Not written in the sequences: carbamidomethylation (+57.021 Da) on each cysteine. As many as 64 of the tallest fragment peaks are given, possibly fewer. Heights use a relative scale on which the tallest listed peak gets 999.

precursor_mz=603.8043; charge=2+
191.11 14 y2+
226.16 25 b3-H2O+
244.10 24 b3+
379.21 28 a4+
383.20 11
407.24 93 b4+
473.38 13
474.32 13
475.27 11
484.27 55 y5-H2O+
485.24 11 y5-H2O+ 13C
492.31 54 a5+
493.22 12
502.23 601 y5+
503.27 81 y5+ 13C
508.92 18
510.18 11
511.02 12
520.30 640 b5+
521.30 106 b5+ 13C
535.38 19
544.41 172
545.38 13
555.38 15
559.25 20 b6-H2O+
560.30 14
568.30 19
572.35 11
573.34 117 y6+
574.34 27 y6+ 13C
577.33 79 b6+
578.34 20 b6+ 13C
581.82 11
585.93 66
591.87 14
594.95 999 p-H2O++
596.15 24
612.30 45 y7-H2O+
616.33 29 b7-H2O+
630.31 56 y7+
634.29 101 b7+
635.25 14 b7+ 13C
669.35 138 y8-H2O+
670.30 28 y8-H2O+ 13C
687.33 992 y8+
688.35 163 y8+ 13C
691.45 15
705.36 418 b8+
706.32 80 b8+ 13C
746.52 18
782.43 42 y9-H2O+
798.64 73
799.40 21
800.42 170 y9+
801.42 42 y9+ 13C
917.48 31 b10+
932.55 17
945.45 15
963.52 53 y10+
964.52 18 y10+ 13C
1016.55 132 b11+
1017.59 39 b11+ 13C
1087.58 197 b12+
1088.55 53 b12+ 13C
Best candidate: GSVYIGGAPDVAT
Reliability: very high, 99%
PTMs: none | Elemental formula: C53H83N13O19 | Theoretical neutral mass: 1205.5928 Da | Mass error: +1.0 ppm | Source protein: Basement membrane-specific heparan sulfate proteoglycan core protein (HSPG2, P98160) | Residues: 4330-4342 | Taxon: Homo sapiens | Peptide ends: one end was not made by the enzyme

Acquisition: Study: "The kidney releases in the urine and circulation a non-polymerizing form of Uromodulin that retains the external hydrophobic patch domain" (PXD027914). Species: Homo sapiens. Proteins were subjected to digestion with trypsin. The technique used to fragment the peptides was CID. Fragment masses are of low resolution, good to about 0.5 m/z.